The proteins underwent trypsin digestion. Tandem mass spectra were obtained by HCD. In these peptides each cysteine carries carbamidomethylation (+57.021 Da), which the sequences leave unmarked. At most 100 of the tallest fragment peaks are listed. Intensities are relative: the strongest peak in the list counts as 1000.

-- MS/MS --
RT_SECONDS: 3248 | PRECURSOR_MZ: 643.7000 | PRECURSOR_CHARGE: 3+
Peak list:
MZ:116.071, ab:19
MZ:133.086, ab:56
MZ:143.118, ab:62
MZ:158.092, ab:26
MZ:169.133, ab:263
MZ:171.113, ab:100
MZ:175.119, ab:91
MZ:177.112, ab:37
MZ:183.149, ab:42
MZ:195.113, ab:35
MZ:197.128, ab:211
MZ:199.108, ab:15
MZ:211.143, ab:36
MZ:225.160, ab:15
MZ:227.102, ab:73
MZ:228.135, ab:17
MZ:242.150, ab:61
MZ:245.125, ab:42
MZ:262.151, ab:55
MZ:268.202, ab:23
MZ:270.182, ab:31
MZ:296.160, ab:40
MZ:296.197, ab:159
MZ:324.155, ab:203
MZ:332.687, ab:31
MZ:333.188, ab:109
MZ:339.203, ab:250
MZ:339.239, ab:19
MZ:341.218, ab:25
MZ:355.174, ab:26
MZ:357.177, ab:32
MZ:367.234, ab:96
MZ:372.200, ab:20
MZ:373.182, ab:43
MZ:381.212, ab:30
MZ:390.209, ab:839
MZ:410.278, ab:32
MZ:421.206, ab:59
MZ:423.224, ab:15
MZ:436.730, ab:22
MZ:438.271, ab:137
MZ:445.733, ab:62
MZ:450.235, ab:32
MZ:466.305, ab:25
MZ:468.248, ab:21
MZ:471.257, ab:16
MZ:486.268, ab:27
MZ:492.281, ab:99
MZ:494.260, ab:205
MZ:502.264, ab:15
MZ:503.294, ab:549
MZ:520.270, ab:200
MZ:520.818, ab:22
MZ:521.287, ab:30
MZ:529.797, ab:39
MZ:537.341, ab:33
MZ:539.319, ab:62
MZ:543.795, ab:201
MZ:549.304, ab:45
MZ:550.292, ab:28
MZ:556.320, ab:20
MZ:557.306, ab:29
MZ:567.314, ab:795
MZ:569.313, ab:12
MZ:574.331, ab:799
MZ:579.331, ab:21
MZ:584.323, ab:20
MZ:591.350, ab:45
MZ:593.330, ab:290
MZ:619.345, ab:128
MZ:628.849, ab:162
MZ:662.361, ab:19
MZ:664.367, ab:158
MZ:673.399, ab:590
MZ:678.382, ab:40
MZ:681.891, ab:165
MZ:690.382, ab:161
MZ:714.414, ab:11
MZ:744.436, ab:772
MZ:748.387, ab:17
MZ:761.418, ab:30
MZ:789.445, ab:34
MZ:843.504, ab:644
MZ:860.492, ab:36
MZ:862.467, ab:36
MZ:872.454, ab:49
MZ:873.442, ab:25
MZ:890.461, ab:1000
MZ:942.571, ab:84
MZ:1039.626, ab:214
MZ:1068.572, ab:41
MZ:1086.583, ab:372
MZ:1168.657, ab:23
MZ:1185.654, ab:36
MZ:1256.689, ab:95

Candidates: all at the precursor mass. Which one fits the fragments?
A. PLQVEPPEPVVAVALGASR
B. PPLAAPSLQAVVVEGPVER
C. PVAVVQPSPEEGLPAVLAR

Best fit: A
Matched b and y ion counts: 22 for A, 4 for B and 4 for C.

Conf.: 0.99
Assignments: [(890.461, "b8"), (390.209, "y4"), (574.331, "y6"), (567.314, "b5"), (744.436, "y8"), (843.504, "y9"), (673.399, "y7"), (503.294, "y5"), (1086.583, "b10"), (593.330, "int(PEPVVA)"), (169.133, "int(PV-CO)"), (339.203, "b3"), (1039.626, "y11"), (197.128, "int(PV)"), (324.155, "int(EPP)"), (681.891, "y14^2+"), (296.197, "int(PVV)"), (664.367, "b6"), (438.271, "b4"), (619.345, "int(PPEPVV)"), (333.188, "y3"), (171.113, "int(VA)"), (367.234, "int(PVVA)"), (1256.689, "b12"), (175.119, "y1"), (942.571, "y10"), (227.102, "int(EP)"), (143.118, "int(VA-CO)"), (539.319, "a5"), (242.150, "int(LQ)"), (421.206, "int(PPEP)"), (262.151, "y2"), (872.454, "b8-H2O"), (549.304, "b5-H2O"), (373.182, "y4-NH3"), (183.149, "a2"), (245.125, "y2-NH3"), (1068.572, "b10-H2O"), (1185.654, "b11"), (862.467, "a8"), (211.143, "b2"), (195.113, "int(PP)"), (537.341, "int(PVVAVA)"), (357.177, "int(QVE)"), (410.278, "a4"), (270.182, "int(VVA)"), (761.418, "b7"), (557.306, "y6-NH3"), (550.292, "b5-NH3"), (486.268, "y5-NH3"), (158.092, "y1-NH3"), (466.305, "int(PVVAV)"), (873.442, "b8-NH3"), (341.218, "int(LQV)"), (372.200, "y4-H2O"), (556.320, "y6-H2O"), (228.135, "int(QV)"), (199.108, "int(EP-CO)"), (423.224, "int(VEPP)")]